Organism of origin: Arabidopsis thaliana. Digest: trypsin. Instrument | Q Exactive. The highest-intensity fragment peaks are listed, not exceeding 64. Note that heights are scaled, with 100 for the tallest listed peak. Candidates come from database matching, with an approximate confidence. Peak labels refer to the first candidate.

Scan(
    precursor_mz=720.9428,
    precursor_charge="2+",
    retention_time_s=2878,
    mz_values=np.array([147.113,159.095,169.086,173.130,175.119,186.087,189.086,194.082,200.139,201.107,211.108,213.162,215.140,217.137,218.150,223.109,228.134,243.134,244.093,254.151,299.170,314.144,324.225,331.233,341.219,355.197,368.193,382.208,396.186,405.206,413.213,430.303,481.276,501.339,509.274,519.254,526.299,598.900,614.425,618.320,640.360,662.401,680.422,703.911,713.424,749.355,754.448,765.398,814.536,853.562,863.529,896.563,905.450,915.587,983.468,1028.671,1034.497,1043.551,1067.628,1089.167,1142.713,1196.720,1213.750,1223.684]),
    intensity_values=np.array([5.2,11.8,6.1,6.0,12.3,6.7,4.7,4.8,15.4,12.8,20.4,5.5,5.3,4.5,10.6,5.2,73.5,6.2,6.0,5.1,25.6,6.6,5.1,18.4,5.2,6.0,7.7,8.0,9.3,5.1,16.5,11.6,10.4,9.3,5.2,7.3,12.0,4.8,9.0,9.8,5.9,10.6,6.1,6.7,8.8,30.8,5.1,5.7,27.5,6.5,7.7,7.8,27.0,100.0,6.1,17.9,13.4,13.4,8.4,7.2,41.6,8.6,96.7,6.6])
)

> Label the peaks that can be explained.
147.113 (y1); 218.150 (y2); 331.233 (y3); 430.303 (y4); 501.339 (y5); 614.425 (y6); 814.536 (y8); 915.587 (y9); 1028.671 (y10); 1142.713 (y11); 1213.750 (y12); 228.134 (b2); 299.170 (b3); 413.213 (b4); 526.299 (b5); 1196.720 (y12-17); 662.401 (y13-18^2); 211.108 (b2-17); 396.186 (b4-17); 509.274 (b5-17); 200.139 (a2); 186.087 (int. AN); 189.086 (int. TS); 213.162 (int. VL); 215.140 (int. IT); 314.144 (int. QAN)

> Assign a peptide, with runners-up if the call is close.
VQANITSILAVLAK (99%)